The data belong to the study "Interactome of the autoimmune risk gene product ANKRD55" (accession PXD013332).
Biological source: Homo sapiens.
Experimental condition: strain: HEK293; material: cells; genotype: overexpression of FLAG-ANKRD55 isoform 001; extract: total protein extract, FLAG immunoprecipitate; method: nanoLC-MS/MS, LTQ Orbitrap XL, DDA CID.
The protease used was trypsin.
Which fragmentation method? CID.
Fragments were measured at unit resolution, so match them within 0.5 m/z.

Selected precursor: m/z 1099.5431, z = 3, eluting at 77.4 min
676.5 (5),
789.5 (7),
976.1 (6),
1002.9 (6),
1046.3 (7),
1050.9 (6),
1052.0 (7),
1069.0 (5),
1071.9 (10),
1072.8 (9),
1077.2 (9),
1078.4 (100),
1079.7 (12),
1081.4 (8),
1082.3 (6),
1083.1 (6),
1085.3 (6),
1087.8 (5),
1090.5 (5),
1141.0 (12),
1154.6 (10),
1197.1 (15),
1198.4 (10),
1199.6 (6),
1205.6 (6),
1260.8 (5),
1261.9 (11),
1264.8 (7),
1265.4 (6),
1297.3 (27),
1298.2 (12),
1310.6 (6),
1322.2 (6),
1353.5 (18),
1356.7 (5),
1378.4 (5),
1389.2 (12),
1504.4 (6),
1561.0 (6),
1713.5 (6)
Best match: AAFDDAIAELDTLSEESYKDSTLIM[Oxidation]QLLR, carrying a sodium ion in place of a proton (+21.982 Da) at an undetermined site, very likely, 90%
From protein: 14-3-3 protein epsilon (YWHAE, P62258)
Location: 197-225
Taxon: Homo sapiens
What each peak is: 676.5 [y_5], 789.5 [y_6], 1071.9 [y_18++], 1090.5 [y_9], 1141.0 [y_19++], 1154.6 [b_11], 1197.1 [y_20++], 1198.4 [b_22++], 1205.6 [y_10], 1261.9 [y_21++], 1297.3 [y_22++], 1353.5 [y_23++], 1389.2 [y_24++], 1504.4 [y_26++]